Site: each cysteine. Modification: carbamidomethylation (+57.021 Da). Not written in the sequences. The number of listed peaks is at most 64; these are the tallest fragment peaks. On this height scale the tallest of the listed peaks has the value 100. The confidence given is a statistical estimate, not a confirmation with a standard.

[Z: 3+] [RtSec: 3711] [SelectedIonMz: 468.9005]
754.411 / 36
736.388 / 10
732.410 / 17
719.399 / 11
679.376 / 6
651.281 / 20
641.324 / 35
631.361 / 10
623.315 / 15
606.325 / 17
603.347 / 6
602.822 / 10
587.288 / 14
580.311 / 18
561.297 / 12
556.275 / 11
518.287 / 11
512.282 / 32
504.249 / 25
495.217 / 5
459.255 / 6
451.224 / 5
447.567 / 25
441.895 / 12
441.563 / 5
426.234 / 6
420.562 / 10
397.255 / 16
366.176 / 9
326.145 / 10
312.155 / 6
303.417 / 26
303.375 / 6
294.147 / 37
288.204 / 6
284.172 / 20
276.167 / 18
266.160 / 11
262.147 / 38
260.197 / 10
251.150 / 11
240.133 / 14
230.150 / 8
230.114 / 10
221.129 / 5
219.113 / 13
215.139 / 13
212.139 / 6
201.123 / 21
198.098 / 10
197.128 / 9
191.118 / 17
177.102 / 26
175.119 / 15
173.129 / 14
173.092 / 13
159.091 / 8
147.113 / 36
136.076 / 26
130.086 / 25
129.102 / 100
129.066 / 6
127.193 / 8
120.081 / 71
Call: M[Oxidation]KEVM[Oxidation]LEDLHK, probability 99%
PTMs: oxidation on M1 and oxidation on M5
Elemental formula: C59H101N15O20S2
Calculated monoisotopic mass: 1403.6789 Da
Precursor error: +0.6 ppm
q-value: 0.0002
Stretches of unproven order: M1-V4
Explained peaks: y1-H2O 129.102; y1-NH3 130.086; y1 147.113; b2-CH4SO 212.139; y2-H2O 266.160; y2 284.172; b5++ 326.145; internal DLH 366.176; y3 397.255; prec-CH4SO+++ 447.567; y7++ 451.224; internal EDLH 495.217; b4 504.249; y4 512.282; y9-H2O++ 556.275; b5-CH4SO 587.288; y5-H2O 623.315; y5 641.324; b5 651.281; y6 754.411

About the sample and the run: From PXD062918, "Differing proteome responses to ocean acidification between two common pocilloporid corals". Sampled organism(s): Stylophora pistillata. Experimental condition: material: whole body tissue; treatment: seawater pCO2 ~480 ppm (control); time: 62 days; medium: seawater at 28 C; method: Q Exactive HF, label-free. The protein sample was treated with trypsin for digestion. MS2 fragmentation method: HCD.